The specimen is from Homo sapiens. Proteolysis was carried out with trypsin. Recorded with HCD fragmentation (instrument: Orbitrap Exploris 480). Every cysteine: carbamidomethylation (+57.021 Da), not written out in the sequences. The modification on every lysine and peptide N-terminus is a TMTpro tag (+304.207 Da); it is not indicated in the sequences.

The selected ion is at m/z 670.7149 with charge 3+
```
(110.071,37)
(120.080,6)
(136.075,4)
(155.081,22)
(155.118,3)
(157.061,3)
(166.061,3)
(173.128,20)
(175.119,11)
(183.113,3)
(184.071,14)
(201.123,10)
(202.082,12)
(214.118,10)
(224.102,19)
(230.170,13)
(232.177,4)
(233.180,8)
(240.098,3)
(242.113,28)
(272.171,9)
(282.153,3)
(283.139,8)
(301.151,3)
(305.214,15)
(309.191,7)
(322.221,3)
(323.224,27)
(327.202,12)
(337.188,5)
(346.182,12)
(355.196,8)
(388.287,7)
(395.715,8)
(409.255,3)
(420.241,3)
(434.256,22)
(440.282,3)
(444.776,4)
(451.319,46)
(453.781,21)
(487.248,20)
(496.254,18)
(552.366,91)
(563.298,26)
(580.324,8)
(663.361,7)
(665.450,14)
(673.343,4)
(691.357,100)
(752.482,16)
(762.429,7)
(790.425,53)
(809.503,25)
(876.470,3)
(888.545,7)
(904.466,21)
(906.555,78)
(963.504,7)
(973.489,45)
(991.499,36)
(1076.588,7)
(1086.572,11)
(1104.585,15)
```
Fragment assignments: internal PG = 155.081, internal SL-CO = 173.128, internal SL-H2O = 183.113, internal NS-H2O = 184.071, internal SL = 201.123, internal NS = 202.082, internal VN = 214.118, internal PGS-H2O = 224.102, internal PGS = 242.113, internal VNS-H2O = 283.139, internal VNS = 301.151, tag ion = 305.214, internal SLPG = 355.196, b(1) = 434.256, y(6)-H2O++ = 444.776, y(1) = 451.319, y(6)++ = 453.781, y(2) = 552.366, b(2) = 563.298, a(3) = 663.361, y(3) = 665.450, b(3)-H2O = 673.343, b(3) = 691.357, y(4) = 752.482, a(4) = 762.429, b(4) = 790.425, y(5) = 809.503, a(5) = 876.470, y(6)-H2O = 888.545, b(5) = 904.466, y(6) = 906.555, a(6) = 963.504, b(6)-H2O = 973.489, b(6) = 991.499, a(7) = 1076.588, b(7)-H2O = 1086.572, b(7) = 1104.585
Putative peptide: EEQVNSLPGSITK
Conf.: 99%
Mods: only the fixed ones | Chemical formula: C75[13C]14H150N18[15N]4O29 | Calculated monoisotopic mass: 2009.1290 Da | Intensity explained: 77% | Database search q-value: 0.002 | Organism: Homo sapiens | Cleavage: one end was not made by the enzyme